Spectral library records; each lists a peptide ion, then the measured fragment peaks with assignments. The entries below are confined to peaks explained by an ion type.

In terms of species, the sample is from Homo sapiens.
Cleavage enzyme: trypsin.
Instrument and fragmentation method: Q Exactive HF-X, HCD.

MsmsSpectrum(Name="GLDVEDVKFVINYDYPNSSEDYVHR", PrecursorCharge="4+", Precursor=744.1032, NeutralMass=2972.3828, mzs=[212.102, 215.102, 228.133, 229.117, 250.118, 251.100, 278.113, 279.096, 286.139, 299.135, 312.177, 344.143, 357.213, 385.207, 393.139, 411.244, 459.169, 506.222, 553.747, 574.308, 593.266, 593.762, 602.272, 683.803, 689.336, 700.353, 728.342, 741.315, 741.821, 818.374, 822.851, 879.862, 905.408, 936.416, 992.440, 1003.506, 1102.571, 1106.481, 1186.515, 1203.535, 1366.590], intensities=[18, 13, 10, 14, 12, 9, 22, 10, 62, 7, 22, 8, 11, 8, 20, 10, 8, 8, 5, 19, 11, 19, 100, 31, 18, 6, 9, 6, 6, 15, 9, 6, 25, 5, 30, 19, 18, 24, 11, 99, 11], ion=["int. PN", "int. DV", "int. IN", "int. LD", "int. NY-CO", "int. YD-CO", "int. NY", "int. YD", "b3", "int. PNS", "y2", "int. DVE", "a4", "b4", "int. NYD", "y3", "int. DVED", "int. INYD", "y9 2+", "y4", "y10-H2O 2+", "y10-NH3 2+", "y10 2+", "y11 2+", "y5", "a7", "b7", "y12 2+", "y12 2+ iso1", "y6", "y13 2+", "y14 2+", "y7", "y15 2+", "y8", "b9", "b10", "y9", "y10-NH3", "y10", "y11"])
ID confidence: 99%

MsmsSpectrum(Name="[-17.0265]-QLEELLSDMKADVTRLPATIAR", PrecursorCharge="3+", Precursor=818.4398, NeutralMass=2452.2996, mzs=[173.128, 175.119, 187.144, 197.128, 199.181, 201.124, 215.138, 225.123, 227.175, 241.080, 243.132, 259.092, 326.172, 354.165, 372.174, 455.216, 465.194, 483.208, 549.342, 596.294, 628.378, 642.374, 706.421, 709.372, 743.732, 771.940, 812.436, 829.453, 872.968, 920.512, 929.512, 986.060, 1050.576], intensities=[7, 13, 4, 12, 9, 5, 7, 14, 6, 15, 4, 32, 5, 30, 5, 5, 6, 58, 22, 20, 5, 10, 8, 4, 5, 20, 7, 20, 100, 7, 71, 16, 5], ion=["int. LS-CO", "y1", "int. TI-CO", "a2", "int. LL-CO", "int. LS", "int. TI", "b2", "int. LL", "int. EE-H2O", "int. LE", "int. EE", "a3", "b3", "int. LEE", "a4", "b4-H2O", "b4", "y10 2+", "b5", "y6", "y12 2+", "y13 2+", "b6", "y20 3+", "y14 2+", "precursor-H2O 3+", "y15 2+", "y16 2+", "y17-H2O 2+", "y17 2+", "y18 2+", "y19 2+"])
ID confidence: 99%